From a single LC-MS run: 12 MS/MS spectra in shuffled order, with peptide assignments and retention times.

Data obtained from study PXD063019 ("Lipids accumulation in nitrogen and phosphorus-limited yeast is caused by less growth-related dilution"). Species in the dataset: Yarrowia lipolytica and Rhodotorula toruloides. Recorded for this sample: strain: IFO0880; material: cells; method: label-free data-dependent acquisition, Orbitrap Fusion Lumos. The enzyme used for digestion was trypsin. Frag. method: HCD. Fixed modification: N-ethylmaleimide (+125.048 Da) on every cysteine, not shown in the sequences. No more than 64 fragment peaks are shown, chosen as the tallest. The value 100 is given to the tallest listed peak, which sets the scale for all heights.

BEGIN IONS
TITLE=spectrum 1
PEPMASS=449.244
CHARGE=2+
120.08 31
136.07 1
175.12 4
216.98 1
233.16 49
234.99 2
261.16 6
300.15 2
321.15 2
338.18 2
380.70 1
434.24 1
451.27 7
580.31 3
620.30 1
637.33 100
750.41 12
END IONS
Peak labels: 175.12 = y1 +R, 338.18 = y2 +Y, 451.27 = y3 +L, 580.31 = y4 +E, 637.33 = y5 +G, 750.41 = y6 +I, 261.16 = b2 +FI, 321.15 = y2-17, 434.24 = y3-17, 620.30 = y5-17, 233.16 = a2, 300.15 = int. IGE, 120.08 = immonium F, 136.07 = immonium Y
Leading candidate: FIGELYR (confident)
Elution time: 48.9 minutes

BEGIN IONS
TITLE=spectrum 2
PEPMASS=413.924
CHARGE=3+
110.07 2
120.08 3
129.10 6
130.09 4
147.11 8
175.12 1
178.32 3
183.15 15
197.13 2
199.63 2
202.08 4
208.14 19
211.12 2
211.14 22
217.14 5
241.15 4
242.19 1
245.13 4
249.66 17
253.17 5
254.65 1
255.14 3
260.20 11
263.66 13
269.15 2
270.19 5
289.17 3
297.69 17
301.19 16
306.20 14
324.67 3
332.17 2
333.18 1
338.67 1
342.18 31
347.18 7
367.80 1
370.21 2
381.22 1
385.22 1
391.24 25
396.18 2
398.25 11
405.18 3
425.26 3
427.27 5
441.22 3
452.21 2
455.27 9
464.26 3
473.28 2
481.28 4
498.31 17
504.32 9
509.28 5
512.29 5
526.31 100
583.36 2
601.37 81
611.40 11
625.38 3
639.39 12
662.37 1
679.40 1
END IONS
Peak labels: 147.11 = y1 +K, 260.20 = y2 +L, 391.24 = y3 +M, 504.32 = y4 +I, 601.37 = y5 +P, 301.19 = y5^2, 270.19 = b2 +IR, 398.25 = b3 +Q, 199.63 = b3^2, 526.31 = b4 +Q, 263.66 = b4^2, 639.39 = b5 +I, 129.10 = y1-18, 130.09 = y1-17, 242.19 = y2-18, 253.17 = b2-17, 381.22 = b3-17, 509.28 = b4-17, 254.65 = b4-18^2, 255.14 = b4-17^2, 498.31 = a4, 611.40 = a5, 183.15 = int. IP-28, 211.14 = int. IP, 217.14 = int. IM-28, 245.13 = int. IM, 342.18 = int. PIM, 370.21 = int. QQI, 455.27 = int. IPIM
Leading candidate: IRQQIPIMLK (confident)
Elution time: 51.6 minutes

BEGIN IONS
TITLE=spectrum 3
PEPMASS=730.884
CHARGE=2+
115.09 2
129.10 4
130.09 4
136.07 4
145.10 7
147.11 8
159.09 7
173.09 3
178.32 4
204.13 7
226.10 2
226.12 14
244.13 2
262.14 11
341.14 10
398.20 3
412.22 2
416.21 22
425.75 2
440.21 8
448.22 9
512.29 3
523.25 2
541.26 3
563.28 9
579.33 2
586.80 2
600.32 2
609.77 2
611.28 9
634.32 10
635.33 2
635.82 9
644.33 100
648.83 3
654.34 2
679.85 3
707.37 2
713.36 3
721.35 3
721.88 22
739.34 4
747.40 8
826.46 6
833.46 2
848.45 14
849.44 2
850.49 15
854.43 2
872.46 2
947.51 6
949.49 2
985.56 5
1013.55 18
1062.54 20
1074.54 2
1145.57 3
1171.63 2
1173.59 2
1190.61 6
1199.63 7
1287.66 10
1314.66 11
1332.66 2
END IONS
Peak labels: 147.11 = y1 +K, 262.14 = y2 +D, 448.22 = y3 +W, 611.28 = y4 +Y, 739.34 = y5 +Q, 512.29 = b4, 850.49 = b7 +PLQ, 425.75 = b7^2, 1013.55 = b8 +Y, 1199.63 = b9 +W, 600.32 = b9^2, 1314.66 = b10 +D, 129.10 = y1-18, 130.09 = y1-17, 244.13 = y2-18, 833.46 = b7-17, 648.83 = b10-18^2, 985.56 = a8, 1171.63 = a9, 721.88 = prec-18^2, 136.07 = immonium Y, 159.09 = immonium W
Leading candidate: QLRNPLQYWDK (confident)
Likely interfering peptide: TAPQDVTIAFPDGK, 2+, precursor 730.37. Ions: 173.09 = b2, 204.13 = y2, 398.20 = b4, 416.21 = y4, 563.28 = y5, 634.32 = y6, 747.40 = y7, 848.45 = y8, 947.51 = y9, 1062.54 = y10, 1190.61 = y11, 1287.66 = y12
Elution time: 58.5 minutes

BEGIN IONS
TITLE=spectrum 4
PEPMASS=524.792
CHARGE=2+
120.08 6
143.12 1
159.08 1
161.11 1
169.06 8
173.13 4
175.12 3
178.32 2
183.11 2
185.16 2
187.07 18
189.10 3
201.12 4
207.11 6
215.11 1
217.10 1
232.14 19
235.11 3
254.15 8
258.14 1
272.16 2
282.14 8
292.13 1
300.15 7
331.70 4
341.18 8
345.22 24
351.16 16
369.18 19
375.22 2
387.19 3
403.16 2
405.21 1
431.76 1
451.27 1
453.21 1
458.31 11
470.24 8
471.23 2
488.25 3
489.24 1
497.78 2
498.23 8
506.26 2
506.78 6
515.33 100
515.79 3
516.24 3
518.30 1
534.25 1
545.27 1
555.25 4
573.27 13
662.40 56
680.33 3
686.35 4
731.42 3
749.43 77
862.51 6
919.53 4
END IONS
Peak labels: 175.12 = y1 +R, 232.14 = y2 +G, 345.22 = y3 +L, 458.31 = y4 +L, 515.33 = y5 +G, 662.40 = y6 +F, 331.70 = y6^2, 749.43 = y7 +S, 375.22 = y7^2, 862.51 = y8 +L, 431.76 = y8^2, 919.53 = y9 +G, 187.07 = b2 +EG, 300.15 = b3 +L, 387.19 = b4 +S, 534.25 = b5 +F, 215.11 = y2-17, 731.42 = y7-18, 451.27 = y9-18^2, 169.06 = b2-18, 282.14 = b3-18, 369.18 = b4-18, 516.24 = b5-18, 573.27 = b6-18, 686.35 = b7-18, 159.08 = a2, 272.16 = a3, 506.26 = a5, 515.79 = prec-18^2, 173.13 = int. LS-28, 183.11 = int. LS-18, 201.12 = int. LS, 207.11 = int. SF-28, 217.10 = int. SF-18, 235.11 = int. SF, 258.14 = int. GLS, 292.13 = int. SFG, 405.21 = int. GLSF, 120.08 = immonium F
Leading candidate: EGLSFGLLGR (confident)
Elution time: 74.3 minutes

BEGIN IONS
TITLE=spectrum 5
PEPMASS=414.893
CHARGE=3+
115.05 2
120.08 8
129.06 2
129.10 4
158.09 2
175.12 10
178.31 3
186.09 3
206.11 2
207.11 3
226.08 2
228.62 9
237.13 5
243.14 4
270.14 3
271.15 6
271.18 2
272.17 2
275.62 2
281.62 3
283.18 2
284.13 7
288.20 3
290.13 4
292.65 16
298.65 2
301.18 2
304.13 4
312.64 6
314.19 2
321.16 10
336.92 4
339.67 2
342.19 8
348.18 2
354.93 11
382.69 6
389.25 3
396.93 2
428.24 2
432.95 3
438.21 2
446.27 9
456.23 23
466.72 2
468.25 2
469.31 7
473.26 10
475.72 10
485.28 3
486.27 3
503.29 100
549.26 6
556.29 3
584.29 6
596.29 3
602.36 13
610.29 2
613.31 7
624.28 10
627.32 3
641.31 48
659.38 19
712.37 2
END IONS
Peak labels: 175.12 = y1 +R, 288.20 = y2 +L, 389.25 = y3 +T, 446.27 = y4 +G, 503.29 = y5 +G, 602.36 = y6 +V, 659.38 = y7 +G, 271.15 = b2 +RN, 342.19 = b3 +A, 456.23 = b4 +N, 228.62 = b4^2, 584.29 = b5 +Q, 292.65 = b5^2, 641.31 = b6 +G, 321.16 = b6^2, 158.09 = y1-17, 271.18 = y2-17, 486.27 = y5-17, 243.14 = y5-18^2, 284.13 = b5-17^2, 624.28 = b6-17, 312.64 = b6-17^2, 314.19 = a3, 556.29 = a5, 613.31 = a6, 115.05 = int. GG, 186.09 = int. NA
Leading candidate: RNANQGVGGTLR (confident)
Elution time: 17.2 minutes

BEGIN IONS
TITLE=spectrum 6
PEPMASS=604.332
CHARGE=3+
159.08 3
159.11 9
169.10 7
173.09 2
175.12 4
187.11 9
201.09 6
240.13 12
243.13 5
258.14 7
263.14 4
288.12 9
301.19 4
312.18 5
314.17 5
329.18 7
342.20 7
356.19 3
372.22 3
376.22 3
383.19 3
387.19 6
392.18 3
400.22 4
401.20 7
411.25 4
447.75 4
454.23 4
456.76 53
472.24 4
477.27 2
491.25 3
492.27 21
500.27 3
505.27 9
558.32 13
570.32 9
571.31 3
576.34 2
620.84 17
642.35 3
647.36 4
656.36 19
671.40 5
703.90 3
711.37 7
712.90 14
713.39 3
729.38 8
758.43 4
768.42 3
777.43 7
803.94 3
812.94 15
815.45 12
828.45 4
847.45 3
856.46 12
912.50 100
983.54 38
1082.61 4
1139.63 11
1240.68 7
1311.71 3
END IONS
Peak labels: 175.12 = y1 +R, 312.18 = y2 +H, 411.25 = y3 +V, 558.32 = y4 +F, 671.40 = y5 +I, 758.43 = y6 +S, 815.45 = y7 +G, 912.50 = y8 +P, 456.76 = y8^2, 983.54 = y9 +A, 492.27 = y9^2, 1082.61 = y10 +V, 1139.63 = y11 +G, 570.32 = y11^2, 1240.68 = y12 +T, 620.84 = y12^2, 1311.71 = y13 +A, 656.36 = y13^2, 712.90 = y14^2 +L, 777.43 = y15^2 +E, 812.94 = y16^2 +A, 856.46 = y17^2 +S, 187.11 = b2 +VS, 258.14 = b3 +A, 387.19 = b4 +E, 500.27 = b5 +L, 571.31 = b6 +A, 729.38 = b8 +TG, 828.45 = b9 +V, 447.75 = y8-18^2, 647.36 = y13-18^2, 703.90 = y14-18^2, 768.42 = y15-18^2, 803.94 = y16-18^2, 847.45 = y17-18^2, 169.10 = b2-18, 240.13 = b3-18, 711.37 = b8-18, 159.11 = a2, 159.08 = int. SA, 173.09 = int. AT, 201.09 = int. AE, 243.13 = int. EL, 288.12 = int. SAE, 314.17 = int. AEL, 329.18 = int. ATGV, 401.20 = int. SAEL
Leading candidate: VSAELATGVAPGSIFVHR (confident)
Elution time: 64.9 minutes

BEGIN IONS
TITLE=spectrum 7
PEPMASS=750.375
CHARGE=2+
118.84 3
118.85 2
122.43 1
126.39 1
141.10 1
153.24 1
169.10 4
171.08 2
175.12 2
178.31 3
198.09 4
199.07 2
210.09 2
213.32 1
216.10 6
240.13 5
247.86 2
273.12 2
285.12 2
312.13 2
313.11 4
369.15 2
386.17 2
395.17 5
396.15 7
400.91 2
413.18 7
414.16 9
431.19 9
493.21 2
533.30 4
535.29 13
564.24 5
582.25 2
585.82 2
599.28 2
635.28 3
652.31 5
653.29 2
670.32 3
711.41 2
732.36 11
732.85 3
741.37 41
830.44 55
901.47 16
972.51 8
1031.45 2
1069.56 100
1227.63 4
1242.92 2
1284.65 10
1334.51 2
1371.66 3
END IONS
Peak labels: 175.12 = y1 +R, 533.30 = y5, 830.44 = y8 +PAE, 901.47 = y9 +A, 972.51 = y10 +A, 1069.56 = y11 +P, 535.29 = y11^2, 1227.63 = y13 +GT, 1284.65 = y14 +G, 216.10 = b2 +QS, 273.12 = b3 +G, 431.19 = b5 +GT, 599.28 = b7 +PA, 670.32 = b8 +A, 198.09 = b2-18, 199.07 = b2-17, 312.13 = b4-18, 313.11 = b4-17, 413.18 = b5-18, 414.16 = b5-17, 582.25 = b7-17, 652.31 = b8-18, 653.29 = b8-17, 741.37 = prec-18^2, 141.10 = int. PA-28, 169.10 = int. PA, 240.13 = int. PAA
Leading candidate: QSGGTPAAPAETGSLR (confident)
Elution time: 31.4 minutes

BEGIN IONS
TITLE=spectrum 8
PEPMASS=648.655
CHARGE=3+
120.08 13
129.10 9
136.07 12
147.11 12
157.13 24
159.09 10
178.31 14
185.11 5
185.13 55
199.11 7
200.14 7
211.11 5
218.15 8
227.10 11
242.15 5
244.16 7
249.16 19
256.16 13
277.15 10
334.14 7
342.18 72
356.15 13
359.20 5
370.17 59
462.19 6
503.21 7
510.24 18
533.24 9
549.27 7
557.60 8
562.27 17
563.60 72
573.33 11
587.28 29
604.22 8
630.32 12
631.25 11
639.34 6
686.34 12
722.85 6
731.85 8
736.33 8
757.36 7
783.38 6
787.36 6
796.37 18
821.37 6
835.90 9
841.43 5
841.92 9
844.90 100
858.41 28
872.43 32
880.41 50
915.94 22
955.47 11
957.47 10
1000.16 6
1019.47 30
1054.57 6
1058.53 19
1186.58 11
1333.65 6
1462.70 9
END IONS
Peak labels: 147.11 = y1 +K, 218.15 = y2 +A, 549.27 = y5 +EMA, 686.34 = y6 +H, 757.36 = y7 +A, 858.41 = y8 +T, 957.47 = y9 +V, 1058.53 = y10 +T, 1186.58 = y11 +Q, 1333.65 = y12 +F, 1462.70 = y13 +E, 731.85 = y13^2, 796.37 = y14^2 +E, 844.90 = y15^2 +P, 563.60 = y15^3, 880.41 = y16^2 +A, 587.28 = y16^3, 915.94 = y17^2 +A, 185.13 = b2 +IA, 256.16 = b3 +A, 129.10 = y1-18, 370.17 = y7-18^2, 722.85 = y13-18^2, 787.36 = y14-18^2, 835.90 = y15-18^2, 157.13 = a2, 199.11 = int. PE-28, 227.10 = int. PE, 356.15 = int. PEE, 503.21 = int. PEEF, 120.08 = immonium F
Leading candidate: IAAPEEFQTVTAHEMAAK (confident)
Elution time: 54.7 minutes

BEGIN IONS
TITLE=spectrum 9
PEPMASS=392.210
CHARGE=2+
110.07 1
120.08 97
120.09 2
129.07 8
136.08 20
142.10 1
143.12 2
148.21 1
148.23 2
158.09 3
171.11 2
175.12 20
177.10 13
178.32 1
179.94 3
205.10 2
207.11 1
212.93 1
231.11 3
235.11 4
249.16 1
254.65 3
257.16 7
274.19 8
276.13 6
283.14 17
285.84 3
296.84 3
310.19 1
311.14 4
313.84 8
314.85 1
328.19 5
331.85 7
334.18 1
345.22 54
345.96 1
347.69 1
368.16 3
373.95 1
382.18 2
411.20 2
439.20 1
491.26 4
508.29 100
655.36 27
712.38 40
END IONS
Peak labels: 175.12 = y1 +R, 274.19 = y2 +V, 345.22 = y3 +A, 508.29 = y4 +Y, 254.65 = y4^2, 655.36 = y5 +F, 712.38 = y6 +G, 129.07 = b2 +AG, 276.13 = b3 +F, 439.20 = b4 +Y, 158.09 = y1-17, 257.16 = y2-17, 491.26 = y4-17, 411.20 = a4, 143.12 = int. AV-28, 171.11 = int. AV, 177.10 = int. GF-28, 205.10 = int. GF, 207.11 = int. YA-28, 235.11 = int. YA, 283.14 = int. FY-28, 311.14 = int. FY, 334.18 = int. YAV, 368.16 = int. GFY, 382.18 = int. FYA, 120.08 = immonium F, 136.08 = immonium Y
Leading candidate: AGFYAVR (confident)
Elution time: 35.2 minutes

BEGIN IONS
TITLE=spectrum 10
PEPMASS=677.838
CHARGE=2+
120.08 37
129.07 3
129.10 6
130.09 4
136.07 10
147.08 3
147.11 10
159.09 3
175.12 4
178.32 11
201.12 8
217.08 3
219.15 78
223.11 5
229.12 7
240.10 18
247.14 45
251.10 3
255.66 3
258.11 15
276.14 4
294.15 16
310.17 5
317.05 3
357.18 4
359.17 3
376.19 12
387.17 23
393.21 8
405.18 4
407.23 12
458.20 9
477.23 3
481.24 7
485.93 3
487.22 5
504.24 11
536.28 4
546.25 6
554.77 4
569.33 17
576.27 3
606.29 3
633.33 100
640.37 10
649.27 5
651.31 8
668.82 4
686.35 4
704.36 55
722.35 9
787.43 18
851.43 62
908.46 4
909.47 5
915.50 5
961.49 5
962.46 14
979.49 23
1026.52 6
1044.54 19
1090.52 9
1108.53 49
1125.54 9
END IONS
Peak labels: 147.11 = y1 +K, 294.15 = y2 +M[Oxidation], 407.23 = y3 +I, 536.28 = y4 +E, 633.33 = y5 +P, 704.36 = y6 +A, 851.43 = y7 +F, 979.49 = y8 +Q, 1108.53 = y9 +E, 554.77 = y9^2, 247.14 = b2 +FV, 376.19 = b3 +E, 504.24 = b4 +Q, 651.31 = b5 +F, 722.35 = b6 +A, 129.10 = y1-18, 130.09 = y1-17, 276.14 = y2-18, 569.33 = y5-64, 640.37 = y6-64, 686.35 = y6-18, 787.43 = y7-64, 915.50 = y8-64, 962.46 = y8-17, 481.24 = y8-18^2, 1044.54 = y9-64, 1090.52 = y9-18, 546.25 = y9-17^2, 487.22 = b4-17, 219.15 = a2, 201.12 = int. VE-28, 229.12 = int. VE, 240.10 = int. EQ-18, 258.11 = int. EQ, 357.18 = int. VEQ, 387.17 = int. EQF-18, 405.18 = int. EQF, 120.08 = immonium F
Leading candidate: FVEQFAPEIM[Oxidation]K (confident)
Elution time: 56.6 minutes

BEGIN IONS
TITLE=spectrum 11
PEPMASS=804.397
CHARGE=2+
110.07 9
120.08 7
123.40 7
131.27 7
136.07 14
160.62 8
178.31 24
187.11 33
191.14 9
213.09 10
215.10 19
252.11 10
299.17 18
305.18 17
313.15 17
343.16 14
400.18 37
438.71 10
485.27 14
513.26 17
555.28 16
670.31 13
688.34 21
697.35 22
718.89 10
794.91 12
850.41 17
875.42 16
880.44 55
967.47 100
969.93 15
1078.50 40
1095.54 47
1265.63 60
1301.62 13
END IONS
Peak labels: 305.18 = y3 +TGK, 555.28 = y5 +SY, 670.31 = y6 +D, 880.44 = y8 +PI, 967.47 = y9 +S, 1095.54 = y10 +Q, 1265.63 = y12 +GL, 697.35 = y13^2 +Q, 215.10 = b2 +DV, 343.16 = b3 +Q, 400.18 = b4 +G, 513.26 = b5 +L, 1078.50 = y10-17, 688.34 = y13-18^2, 187.11 = a2, 485.27 = a5, 299.17 = int. QGL, 313.15 = int. QSP, 136.07 = immonium Y
Leading candidate: DVQGLQSPIDSYTGK (confident)
Elution time: 55.6 minutes

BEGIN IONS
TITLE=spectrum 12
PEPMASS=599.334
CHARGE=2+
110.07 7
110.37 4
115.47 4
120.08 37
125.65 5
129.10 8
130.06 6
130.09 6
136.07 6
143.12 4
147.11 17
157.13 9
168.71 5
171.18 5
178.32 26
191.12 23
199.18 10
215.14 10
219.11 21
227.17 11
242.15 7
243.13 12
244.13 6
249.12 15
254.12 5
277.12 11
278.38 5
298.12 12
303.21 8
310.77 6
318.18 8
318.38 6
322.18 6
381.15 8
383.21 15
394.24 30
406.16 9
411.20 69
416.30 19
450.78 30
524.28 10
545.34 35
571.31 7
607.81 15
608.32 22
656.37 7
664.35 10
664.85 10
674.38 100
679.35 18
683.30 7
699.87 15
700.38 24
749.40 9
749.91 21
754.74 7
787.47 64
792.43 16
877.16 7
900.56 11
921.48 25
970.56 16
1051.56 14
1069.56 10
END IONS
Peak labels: 147.11 = y1 +K, 303.21 = y2 +R, 416.30 = y3 +L, 545.34 = y4 +E, 674.38 = y5 +E, 787.47 = y6 +L, 394.24 = y6^2, 900.56 = y7 +L, 450.78 = y7^2, 298.12 = b2 +[Gln->pyro-Glu]-QW, 411.20 = b3 +L, 524.28 = b4 +L, 1051.56 = b8, 129.10 = y1-18, 130.09 = y1-17, 656.37 = y5-18, 383.21 = a3, 199.18 = int. LL-28, 215.14 = int. LE-28, 227.17 = int. LL, 243.13 = int. LE
Leading candidate: [Gln->pyro-Glu]-QWLLEELRK (confident)
Elution time: 82.8 minutes